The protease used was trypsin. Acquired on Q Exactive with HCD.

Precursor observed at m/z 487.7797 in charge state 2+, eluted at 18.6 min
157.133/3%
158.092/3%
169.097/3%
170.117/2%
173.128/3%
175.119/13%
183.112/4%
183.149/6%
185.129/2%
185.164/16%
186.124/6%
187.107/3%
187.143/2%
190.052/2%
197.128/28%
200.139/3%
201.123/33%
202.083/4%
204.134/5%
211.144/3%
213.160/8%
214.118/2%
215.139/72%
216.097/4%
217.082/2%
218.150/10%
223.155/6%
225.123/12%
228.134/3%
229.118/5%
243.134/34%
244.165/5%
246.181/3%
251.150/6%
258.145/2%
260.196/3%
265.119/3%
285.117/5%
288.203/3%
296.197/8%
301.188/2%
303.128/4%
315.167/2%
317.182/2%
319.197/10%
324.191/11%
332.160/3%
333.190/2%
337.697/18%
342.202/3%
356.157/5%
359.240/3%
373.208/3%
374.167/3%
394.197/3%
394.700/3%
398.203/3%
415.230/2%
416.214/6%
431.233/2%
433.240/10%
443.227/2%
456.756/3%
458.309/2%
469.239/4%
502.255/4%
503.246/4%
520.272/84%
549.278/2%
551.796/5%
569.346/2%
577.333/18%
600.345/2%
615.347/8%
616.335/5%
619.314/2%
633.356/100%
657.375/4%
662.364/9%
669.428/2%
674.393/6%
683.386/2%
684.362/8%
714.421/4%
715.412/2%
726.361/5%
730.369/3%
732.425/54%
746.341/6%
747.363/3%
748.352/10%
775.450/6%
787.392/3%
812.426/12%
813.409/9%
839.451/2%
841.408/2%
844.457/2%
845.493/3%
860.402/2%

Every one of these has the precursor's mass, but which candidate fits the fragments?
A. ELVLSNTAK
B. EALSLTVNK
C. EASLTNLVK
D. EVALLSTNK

A
The b and y ion matches total 9 for A, 2 for B, 3 for C and 3 for D.

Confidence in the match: very high
Interpreted peaks:
- 185.164: internal LV-CO
- 200.139: y2-H2O
- 201.123: y2-NH3
- 202.083: internal SN
- 213.160: internal LV
- 215.139: a2
- 216.097: internal NT
- 218.150: y2
- 225.123: b2-H2O
- 243.134: b2
- 285.117: internal SNT-H2O
- 301.188: y3-H2O
- 303.128: internal SNT
- 315.167: internal LSN
- 317.182: y6^2+
- 319.197: y3
- 324.191: b3-H2O
- 342.202: b3
- 374.167: internal SNTA
- 415.230: y4-H2O
- 416.214: y4-NH3
- 433.240: y4
- 503.246: y5-NH3
- 520.272: y5
- 615.347: y6-H2O
- 616.335: y6-NH3
- 633.356: y6
- 714.421: y7-H2O
- 732.425: y7